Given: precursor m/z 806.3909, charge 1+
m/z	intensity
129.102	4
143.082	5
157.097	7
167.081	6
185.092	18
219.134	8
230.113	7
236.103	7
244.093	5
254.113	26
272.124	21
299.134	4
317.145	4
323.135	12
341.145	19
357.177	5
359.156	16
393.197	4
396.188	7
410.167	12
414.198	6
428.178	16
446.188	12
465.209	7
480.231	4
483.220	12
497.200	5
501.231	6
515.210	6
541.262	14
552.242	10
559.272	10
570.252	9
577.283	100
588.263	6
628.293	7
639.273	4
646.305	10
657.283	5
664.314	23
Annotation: [(143.082, "b2"), (157.097, "int SP-CO"), (167.081, "int SP-H2O"), (185.092, "int SP"), (219.134, "y2"), (230.113, "b3"), (254.113, "int SPS-H2O"), (272.124, "int SPS"), (359.156, "int SPSS"), (393.197, "y4"), (396.188, "b5-H2O"), (414.198, "b5"), (446.188, "int PSSSS"), (480.231, "y5"), (483.220, "b6-H2O"), (501.231, "b6"), (559.272, "y6-H2O"), (570.252, "b7-H2O"), (577.283, "y6"), (588.263, "b7"), (646.305, "y7-H2O"), (657.283, "b8-H2O"), (664.314, "y7")]
Peptide matches: {"AASPSSSSL": "95%"}
Mods: none
Molecular formula: C32H55N9O15
Precursor error: +2.3 ppm
Bonds covered: 6 of 8
Source protein: PAN2-PAN3 deadenylation complex subunit PAN3 (PAN3, Q58A45)
Residues: 13-21
Taxon: Homo sapiens
Stretches of unproven order: S8-L9

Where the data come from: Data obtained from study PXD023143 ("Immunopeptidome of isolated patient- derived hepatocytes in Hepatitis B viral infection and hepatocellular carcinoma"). Species of origin: Homo sapiens. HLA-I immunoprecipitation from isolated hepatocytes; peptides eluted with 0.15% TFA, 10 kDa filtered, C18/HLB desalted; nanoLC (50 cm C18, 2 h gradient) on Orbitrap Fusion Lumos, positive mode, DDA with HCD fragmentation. The sample: extract: HLA-I bound peptides (immunoprecipitation). The peptides went into the measurement without being digested by a protease. The measurements used Orbitrap Fusion Lumos as the mass spectrometer and HCD for fragmentation.